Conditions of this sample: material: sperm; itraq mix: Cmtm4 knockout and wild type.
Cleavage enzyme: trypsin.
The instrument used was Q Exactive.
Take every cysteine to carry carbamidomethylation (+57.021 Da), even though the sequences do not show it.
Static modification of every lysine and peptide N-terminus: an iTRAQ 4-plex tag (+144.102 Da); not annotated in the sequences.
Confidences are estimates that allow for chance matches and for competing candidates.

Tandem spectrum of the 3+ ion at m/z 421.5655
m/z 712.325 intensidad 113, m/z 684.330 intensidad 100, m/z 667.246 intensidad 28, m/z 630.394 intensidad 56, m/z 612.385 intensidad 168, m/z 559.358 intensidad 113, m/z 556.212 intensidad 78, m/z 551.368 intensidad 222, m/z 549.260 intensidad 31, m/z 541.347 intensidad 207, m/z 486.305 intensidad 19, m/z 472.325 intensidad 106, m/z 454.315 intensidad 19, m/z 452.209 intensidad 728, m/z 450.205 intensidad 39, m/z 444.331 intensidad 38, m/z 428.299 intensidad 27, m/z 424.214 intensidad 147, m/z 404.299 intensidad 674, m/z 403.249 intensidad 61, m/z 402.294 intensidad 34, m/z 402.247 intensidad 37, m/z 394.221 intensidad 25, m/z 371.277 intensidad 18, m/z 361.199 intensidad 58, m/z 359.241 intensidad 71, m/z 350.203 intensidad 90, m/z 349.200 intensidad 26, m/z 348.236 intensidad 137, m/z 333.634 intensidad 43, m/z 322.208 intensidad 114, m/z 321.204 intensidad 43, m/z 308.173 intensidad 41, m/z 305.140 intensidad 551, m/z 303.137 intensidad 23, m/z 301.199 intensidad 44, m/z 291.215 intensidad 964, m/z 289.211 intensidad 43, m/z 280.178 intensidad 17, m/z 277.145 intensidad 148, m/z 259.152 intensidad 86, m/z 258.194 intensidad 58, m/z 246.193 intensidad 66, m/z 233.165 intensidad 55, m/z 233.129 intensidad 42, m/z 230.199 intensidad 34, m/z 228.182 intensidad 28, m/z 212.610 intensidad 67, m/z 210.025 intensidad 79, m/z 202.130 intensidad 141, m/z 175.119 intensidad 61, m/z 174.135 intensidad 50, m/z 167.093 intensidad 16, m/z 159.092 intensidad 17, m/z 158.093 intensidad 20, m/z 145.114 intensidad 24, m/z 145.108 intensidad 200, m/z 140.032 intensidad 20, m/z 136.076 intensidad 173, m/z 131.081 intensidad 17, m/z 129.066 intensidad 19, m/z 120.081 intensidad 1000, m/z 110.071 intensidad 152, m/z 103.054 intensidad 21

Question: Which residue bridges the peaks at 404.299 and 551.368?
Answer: The peaks are 147.069 apart, matching phenylalanine (F) with residue mass 147.068.

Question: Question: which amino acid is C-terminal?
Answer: Lysine (K)

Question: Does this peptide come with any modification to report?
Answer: No, none.

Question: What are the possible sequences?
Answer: CFPYFLK
Conf.: 0.99

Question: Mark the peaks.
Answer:
120.081 → F immonium
136.076 → Y immonium
145.108 → whole tag
277.145 → a1+
291.215 → y1+
305.140 → b1+
404.299 → y2+
424.214 → a2+
452.209 → b2+
549.260 → b3+
551.368 → y3+
684.330 → a4+
712.325 → b4+